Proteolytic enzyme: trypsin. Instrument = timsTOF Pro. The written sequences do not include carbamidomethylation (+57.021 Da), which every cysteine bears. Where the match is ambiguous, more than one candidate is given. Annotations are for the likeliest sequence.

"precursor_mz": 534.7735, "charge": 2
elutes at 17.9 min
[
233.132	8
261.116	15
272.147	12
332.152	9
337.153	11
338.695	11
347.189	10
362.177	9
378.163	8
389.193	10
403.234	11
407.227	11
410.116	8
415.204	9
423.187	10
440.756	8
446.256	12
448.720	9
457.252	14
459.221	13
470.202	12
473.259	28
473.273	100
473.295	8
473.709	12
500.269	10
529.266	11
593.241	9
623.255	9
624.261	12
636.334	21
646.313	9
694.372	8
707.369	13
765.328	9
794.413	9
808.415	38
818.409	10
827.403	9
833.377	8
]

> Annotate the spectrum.
* 233.132 = a2+
* 362.177 = b3+
* 415.204 = b4-H2O+
* 473.273 = y4+
* 636.334 = y5+
* 707.369 = y6+
* 808.415 = y7+

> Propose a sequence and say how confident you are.
M[+15.9949]LTAYPQTK (99%)

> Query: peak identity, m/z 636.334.
What appears at m/z 636.334 is y5+, namely the last 5 residues (YPQTK), charge 1+.

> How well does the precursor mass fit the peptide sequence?
Calculation gives m/z 534.7733, hence an error of +0.3 ppm.

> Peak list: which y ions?
y4, y5, y6 and y7.